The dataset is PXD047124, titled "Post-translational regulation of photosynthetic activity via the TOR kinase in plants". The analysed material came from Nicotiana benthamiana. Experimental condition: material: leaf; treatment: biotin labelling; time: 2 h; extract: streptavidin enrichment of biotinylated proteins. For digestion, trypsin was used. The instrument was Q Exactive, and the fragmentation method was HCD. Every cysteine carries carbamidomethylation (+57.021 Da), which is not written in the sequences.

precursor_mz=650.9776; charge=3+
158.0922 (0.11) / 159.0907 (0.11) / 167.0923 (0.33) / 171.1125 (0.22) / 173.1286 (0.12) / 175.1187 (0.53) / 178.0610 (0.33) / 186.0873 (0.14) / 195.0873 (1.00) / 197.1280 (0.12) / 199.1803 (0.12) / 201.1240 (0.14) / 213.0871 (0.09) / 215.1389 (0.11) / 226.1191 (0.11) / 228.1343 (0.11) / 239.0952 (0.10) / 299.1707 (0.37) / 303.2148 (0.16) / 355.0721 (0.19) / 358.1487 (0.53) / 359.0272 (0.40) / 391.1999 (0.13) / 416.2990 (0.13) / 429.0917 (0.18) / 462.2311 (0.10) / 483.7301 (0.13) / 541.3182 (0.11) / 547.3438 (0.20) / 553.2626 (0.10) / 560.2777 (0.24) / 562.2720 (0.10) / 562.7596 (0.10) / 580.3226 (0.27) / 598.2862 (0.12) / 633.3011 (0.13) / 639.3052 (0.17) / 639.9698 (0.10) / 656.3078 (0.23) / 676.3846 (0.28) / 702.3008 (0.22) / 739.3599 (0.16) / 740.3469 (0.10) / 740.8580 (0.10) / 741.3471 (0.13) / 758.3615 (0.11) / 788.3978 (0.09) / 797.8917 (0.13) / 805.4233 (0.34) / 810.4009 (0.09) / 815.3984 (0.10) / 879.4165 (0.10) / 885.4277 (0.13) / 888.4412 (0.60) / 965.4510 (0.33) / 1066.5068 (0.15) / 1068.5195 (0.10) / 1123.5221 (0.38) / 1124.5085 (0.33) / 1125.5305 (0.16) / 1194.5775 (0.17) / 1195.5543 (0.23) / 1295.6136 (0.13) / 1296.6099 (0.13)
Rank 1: GHYLNATAGTCEEMIKR [0.99]
Molecular formula: C81H131N25O27S2
Error: +1.1 ppm
Bond coverage: 14 of 16
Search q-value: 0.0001
Protein match: Ribulose bisphosphate carboxylase large chain (rbcL, Q3C1J4)
Location: 237-253
Neutral mass: 1949.911 Da
Order taken from the database: G1-H2, N5-A6
Fragment annotation: y1 (175.1187) | y2 (303.2148) | y3 (416.2990) | y4 (547.3438) | y5 (676.3846) | y6 (805.4233) | y7 (965.4510) | y8 (1066.5068) | y9 (1123.5221) | y9 2+ (562.2720) | y10 (1194.5775) | y11 (1295.6136) | y13 2+ (740.8580) | b2 (195.0873) | b3 (358.1487) | b6 (656.3078) | b9 (885.4277) | y1-NH3 (158.0922) | y6-NH3 (788.3978) | y9-H2O 2+ (553.2626) | y11-H2O 2+ (639.3052) | b7-H2O (739.3599) | b7-NH3 (740.3469) | b8-H2O (810.4009) | a2 (167.0923) | internal NA (186.0873) | internal LN (228.1343) | internal LNA (299.1707) | internal YLN (391.1999) | y11 13C (1296.6099)